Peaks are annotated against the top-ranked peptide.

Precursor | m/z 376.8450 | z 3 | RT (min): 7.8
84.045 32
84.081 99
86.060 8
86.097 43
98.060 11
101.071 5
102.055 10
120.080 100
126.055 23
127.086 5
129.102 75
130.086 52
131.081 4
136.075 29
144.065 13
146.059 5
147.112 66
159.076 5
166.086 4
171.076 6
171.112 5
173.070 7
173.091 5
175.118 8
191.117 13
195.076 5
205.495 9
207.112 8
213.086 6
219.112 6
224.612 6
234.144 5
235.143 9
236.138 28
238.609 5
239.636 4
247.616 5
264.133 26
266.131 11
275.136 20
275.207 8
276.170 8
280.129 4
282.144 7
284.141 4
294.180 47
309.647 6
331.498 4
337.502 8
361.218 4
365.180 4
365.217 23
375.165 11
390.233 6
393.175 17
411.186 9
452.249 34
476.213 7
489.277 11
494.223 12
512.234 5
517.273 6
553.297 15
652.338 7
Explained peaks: 147.112 is y1 +K | 294.180 is y2 +F | 365.217 is y3 +A | 452.249 is y4 +S | 553.297 is y5 +T | 129.102 is y1-H2O | 130.086 is y1-NH3 | 276.170 is y2-H2O | 282.144 is b2-H2O | 411.186 is b3-H2O | 512.234 is b4-CH4SO | 102.055 is a1 | 84.045 is imm. E-H2O | 84.081 is imm. K-NH3 | 120.080 is imm. F
Candidate: EK[+42.0106]EM[+15.9949]TSAFK
Est. probability: 65%
Could also be: [+42.0106]-EKEM[+15.9949]TSAFK (35%)
Localization is not certain.
Precursor neutral mass: 1127.513 Da

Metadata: The sample under study is from Mus musculus. Heart lysates in RIPA buffer immunoprecipitated with anti-DBT, anti-MCCA or IgG on protein G beads; tryptic peptides analysed label-free by nanoLC C18 on Q Exactive HF, positive ESI, data-dependent acquisition. Recorded for this sample: genotype: wild type; treatment: anti-MCCA antibody pull-down. Proteins were subjected to digestion with trypsin. Fragmentation | HCD.